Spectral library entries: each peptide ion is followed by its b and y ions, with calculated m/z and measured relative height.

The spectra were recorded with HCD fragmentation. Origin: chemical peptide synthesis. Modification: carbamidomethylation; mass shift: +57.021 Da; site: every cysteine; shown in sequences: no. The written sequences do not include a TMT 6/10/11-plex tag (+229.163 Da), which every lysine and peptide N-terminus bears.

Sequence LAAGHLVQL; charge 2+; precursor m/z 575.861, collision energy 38
340.208;100.00[b5^2+]  542.350;47.00[b4]
679.409;25.00[b5]  396.750;23.00[b6^2+]
260.160;6.00[y2]  485.328;5.00[b3]
343.254;4.00[b1]  414.291;4.00[b2]
446.284;4.00[b7^2+]  792.493;4.00[b6]
132.102;2.00[y1]  359.229;1.00[y3]
891.561;1.00[b7]

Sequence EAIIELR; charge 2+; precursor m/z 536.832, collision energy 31
288.203;100.00[y2]  785.461;70.02[b5]
175.119;28.00[y1]  543.334;27.00[b3]
656.418;23.00[b4]  430.250;10.00[b2]
359.213;9.00[b1]  714.451;9.00[y6]
898.545;7.00[b6]  530.330;3.00[y4]
643.414;3.00[y5]  417.246;1.00[y3]

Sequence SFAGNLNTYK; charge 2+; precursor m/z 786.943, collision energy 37
376.276;100.00[y1]  706.372;79.00[b5]
317.202;68.99[b1]  464.271;54.00[b2]
539.339;50.00[y2]  754.430;43.99[y4]
933.499;40.99[b7]  535.308;37.01[b3]
592.329;35.01[b4]  640.387;32.01[y3]
1038.578;28.00[y7]  819.456;22.00[b6]
867.514;22.00[y5]  1109.615;22.00[y8]
1034.547;18.99[b8]  1256.684;14.00[y9]
1197.610;11.00[b9]

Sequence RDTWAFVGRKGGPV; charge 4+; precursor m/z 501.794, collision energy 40
608.872;100.00[y10^2+]  573.353;99.02[y9^2+]
251.153;81.98[b2^2+]  503.769;62.01[b6^2+]
499.819;52.98[y8^2+]  215.139;50.00[y2]
430.235;39.99[b5^2+]  450.285;34.01[y7^2+]
559.331;23.00[b10^3+]  701.911;23.00[y11^2+]
553.303;21.00[b7^2+]  752.435;20.00[y12^2+]
193.639;15.00[b1^2+]  301.677;14.00[b3^2+]
602.346;13.00[b3]  394.716;11.00[b4^2+]
686.440;10.00[y5]  859.462;10.00[b5]
581.814;9.00[b8^2+]  788.425;7.00[b4]
809.949;7.00[y13^2+]  272.160;6.00[y3]
386.271;6.00[b1]  118.086;5.00[y1]
440.245;4.00[b9^3+]  468.277;4.00[y11^3+]
659.865;4.00[b9^2+]  1006.531;4.00[b6]
899.562;3.00[y7]

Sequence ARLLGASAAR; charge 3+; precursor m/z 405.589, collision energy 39
532.284;100.00[y6]  175.119;91.02[y1]
449.787;71.00[b7^2+]  229.158;49.00[b2^2+]
404.225;47.00[y4]  485.306;42.99[b8^2+]
475.262;24.00[y5]  645.368;22.00[y7]
317.193;17.00[y3]  520.824;17.00[b9^2+]
301.207;12.00[b1]  246.156;11.00[y2]
758.452;11.00[y8]  370.753;6.00[b5^2+]
285.700;5.00[b3^2+]  898.567;5.00[b7]
457.780;3.00[y9^2+]  202.616;2.00[y4^2+]
342.242;2.00[b4^2+]  811.535;2.00[b6]
969.604;2.00[b8]  238.135;1.00[y5^2+]

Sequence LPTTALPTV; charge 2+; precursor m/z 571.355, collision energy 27
826.524;100.00[b6]  316.187;85.01[y3]
713.440;35.01[b5]  219.134;7.00[y2]
343.254;7.00[b1]  642.402;5.00[b4]
429.271;3.00[y4]

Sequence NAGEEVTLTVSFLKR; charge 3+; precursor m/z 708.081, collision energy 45
730.357;100.00[b5]  601.314;56.98[b4]
175.119;37.01[y1]  344.213;37.01[b1]
829.425;33.01[b6]  472.272;24.00[b3]
930.473;22.00[b7]  415.250;18.99[b2]
879.561;18.99[y5]  1079.677;18.99[y7]
1293.809;14.00[y9]  978.630;11.00[y6]
1192.761;11.00[y8]  792.529;5.00[y4]
532.377;4.00[y2]  645.461;4.00[y3]
647.408;4.00[y9^2+]  1043.557;4.00[b8]
1392.878;4.00[y10]  489.819;3.00[y6^2+]
1144.605;3.00[b9]  440.284;2.00[y5^2+]
540.342;2.00[y7^2+]  596.884;2.00[y8^2+]
696.942;2.00[y10^2+]  1521.920;2.00[y11]
1707.984;2.00[y13]  323.234;1.00[y3^2+]
396.768;1.00[y4^2+]  854.496;1.00[y13^2+]
890.014;1.00[y14^2+]

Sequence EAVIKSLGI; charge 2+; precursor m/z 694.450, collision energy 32
600.392;100.00[b7^2+]  543.850;50.00[b6^2+]
628.903;46.00[b8^2+]  500.334;41.99[b5^2+]
359.213;36.01[b1]  529.318;26.00[b3]
430.250;22.00[b2]  642.402;14.00[b4]
746.497;13.00[y5]  859.581;11.00[y6]
1029.687;11.00[y8]  958.650;6.00[y7]
189.123;1.00[y2]

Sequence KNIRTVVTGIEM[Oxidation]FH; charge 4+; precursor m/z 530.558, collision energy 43
156.077;100.00[y1]  714.459;49.00[b9^2+]
476.641;18.99[b9^3+]  303.145;9.00[y2]
835.522;9.00[b11^2+]  771.001;8.00[b10^2+]
514.336;7.00[b10^3+]  685.948;7.00[b8^2+]
585.890;6.00[b6^2+]  485.832;4.00[b4^2+]
557.350;4.00[b11^3+]  635.424;4.00[b7^2+]
701.471;4.00[b2]  294.218;3.00[b1^2+]
390.929;3.00[b6^3+]  407.781;3.00[b3^2+]
457.634;3.00[b8^3+]  536.356;3.00[b5^2+]
324.224;2.00[b4^3+]  351.239;2.00[b2^2+]
357.906;2.00[b5^3+]  423.952;2.00[b7^3+]
587.428;2.00[b1]

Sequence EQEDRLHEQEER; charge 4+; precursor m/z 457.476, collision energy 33
569.296;100.00[b7^2+]  444.225;36.01[b5^2+]
433.204;34.01[y3]  561.263;33.01[y4]
404.530;32.01[y9^3+]  304.162;30.00[y2]
500.767;28.00[b6^2+]  175.119;22.00[y1]
633.817;21.00[b8^2+]  690.305;20.00[y5]
465.567;18.01[b9^3+]  422.881;16.00[b8^3+]
616.314;16.00[b3]  487.271;14.00[b2]
379.867;13.00[b7^3+]  359.213;11.00[b1]
366.188;6.00[y8^3+]  606.292;6.00[y9^2+]
670.813;6.00[y10^2+]  731.341;6.00[b4]
508.581;5.00[b10^3+]  551.595;4.00[b11^3+]
414.186;3.00[y6^2+]  548.778;3.00[y8^2+]
697.847;3.00[b9^2+]  734.842;3.00[y11^2+]
281.135;2.00[y4^2+]  470.728;2.00[y7^2+]

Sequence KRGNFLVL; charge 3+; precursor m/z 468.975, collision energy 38
531.335;100.00[b5^2+]  587.877;81.98[b6^2+]
457.800;23.00[b4^2+]  132.102;18.99[y1]
231.170;10.00[y2]  637.411;9.00[b7^2+]
372.268;3.00[b2^2+]  400.779;2.00[b3^2+]

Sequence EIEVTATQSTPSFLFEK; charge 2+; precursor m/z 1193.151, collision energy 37
601.339;100.00[b3]  359.213;60.01[b1]
376.276;49.00[y1]  700.408;45.00[b4]
1096.624;38.99[y7]  652.387;37.01[y3]
801.456;34.01[b5]  472.297;31.01[b2]
872.493;26.00[b6]  505.318;24.00[y2]
765.471;14.00[y4]  973.540;13.00[b7]
912.539;8.00[y5]  1101.599;8.00[b8]
1284.704;8.00[y9]  1188.631;6.00[b9]
1197.672;6.00[y8]  999.571;3.00[y6]
1412.762;3.00[y10]  1513.810;2.00[y11]